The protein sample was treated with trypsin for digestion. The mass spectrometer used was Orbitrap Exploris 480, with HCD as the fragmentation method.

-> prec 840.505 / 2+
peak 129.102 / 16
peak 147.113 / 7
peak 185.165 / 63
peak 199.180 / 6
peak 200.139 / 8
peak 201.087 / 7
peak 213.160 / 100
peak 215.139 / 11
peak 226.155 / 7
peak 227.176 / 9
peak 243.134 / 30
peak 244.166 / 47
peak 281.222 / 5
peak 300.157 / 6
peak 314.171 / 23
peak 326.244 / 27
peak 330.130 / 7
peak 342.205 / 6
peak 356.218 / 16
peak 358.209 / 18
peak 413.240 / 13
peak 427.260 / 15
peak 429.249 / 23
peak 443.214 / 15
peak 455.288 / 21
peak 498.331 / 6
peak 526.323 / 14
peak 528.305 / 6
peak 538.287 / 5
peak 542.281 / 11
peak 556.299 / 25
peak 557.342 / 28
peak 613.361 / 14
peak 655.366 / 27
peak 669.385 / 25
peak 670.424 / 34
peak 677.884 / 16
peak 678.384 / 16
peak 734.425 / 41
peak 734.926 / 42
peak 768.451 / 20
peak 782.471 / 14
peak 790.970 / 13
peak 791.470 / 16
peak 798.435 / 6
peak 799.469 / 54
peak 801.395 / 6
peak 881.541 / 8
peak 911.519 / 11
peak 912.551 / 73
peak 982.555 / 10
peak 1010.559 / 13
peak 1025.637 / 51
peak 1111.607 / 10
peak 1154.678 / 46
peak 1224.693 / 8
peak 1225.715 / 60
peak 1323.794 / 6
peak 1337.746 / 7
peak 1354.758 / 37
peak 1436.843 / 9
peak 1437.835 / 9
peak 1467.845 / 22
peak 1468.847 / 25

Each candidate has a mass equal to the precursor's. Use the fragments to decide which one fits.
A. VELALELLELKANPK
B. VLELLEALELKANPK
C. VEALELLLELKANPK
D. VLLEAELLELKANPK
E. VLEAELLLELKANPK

The answer is D. How many b and y ions match? 19 for A, 20 for B, 18 for C, 25 for D and 21 for E.

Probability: 0.99
Peak assignments: 147.113 y1, 244.166 y2, 358.209 y3, 429.249 y4, 557.342 y5, 670.424 y6, 799.469 y7, 912.551 y8, 1025.637 y9, 1154.678 y10, 1225.715 y11, 613.361 y11(2+), 1354.758 y12, 677.884 y12(2+), 1467.845 y13, 734.425 y13(2+), 790.970 y14(2+), 213.160 b2, 326.244 b3, 455.288 b4, 526.323 b5, 655.366 b6, 768.451 b7, 881.541 b8, 1436.843 b13, 129.102 y1-18, 226.155 y2-18, 185.165 a2, 498.331 a5, 199.180 int. LL-28, 200.139 int. KA, 201.087 int. EA, 215.139 int. LE-28, 227.176 int. LL, 243.134 int. LE, 314.171 int. LEA, 330.130 int. EAE, 356.218 int. LLE, 443.214 int. LEAE, 678.384 y12(2+) 13C, 734.926 y13(2+) 13C, 791.470 y14(2+) 13C, 1437.835 b13 13C, 1468.847 y13 13C